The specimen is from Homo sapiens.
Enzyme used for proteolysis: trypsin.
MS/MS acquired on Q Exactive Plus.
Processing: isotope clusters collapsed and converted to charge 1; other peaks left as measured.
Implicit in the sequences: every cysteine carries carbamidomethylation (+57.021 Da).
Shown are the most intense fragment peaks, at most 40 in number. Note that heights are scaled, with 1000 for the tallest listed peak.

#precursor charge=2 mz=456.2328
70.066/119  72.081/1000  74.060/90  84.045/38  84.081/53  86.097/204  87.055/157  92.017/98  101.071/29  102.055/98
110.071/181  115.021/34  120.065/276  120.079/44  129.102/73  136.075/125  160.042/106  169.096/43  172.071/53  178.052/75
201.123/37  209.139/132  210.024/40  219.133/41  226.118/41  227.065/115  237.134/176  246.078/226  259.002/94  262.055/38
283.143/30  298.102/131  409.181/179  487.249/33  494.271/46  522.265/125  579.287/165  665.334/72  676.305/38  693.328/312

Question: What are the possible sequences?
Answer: {"HVGDLGNVT": "99%"}

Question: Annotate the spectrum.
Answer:
Imm-V: 72.081
Imm-T: 74.060
Imm-L/I: 86.097
Imm-N: 87.055
y1-H2O: 102.055
Imm-H: 110.071
y1: 120.065
internal GN: 172.071
y2-H2O: 201.123
a2: 209.139
y2: 219.133
b2: 237.134
b4: 409.181
a5: 494.271
b5: 522.265
b6: 579.287
a7: 665.334
b7-NH3: 676.305
b7: 693.328

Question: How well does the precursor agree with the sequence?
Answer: By calculation the m/z is 456.2327, which means an error of +0.2 ppm.

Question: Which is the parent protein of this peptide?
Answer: Superoxide dismutase [Cu-Zn] (SOD1, P00441), residues 81 to 89.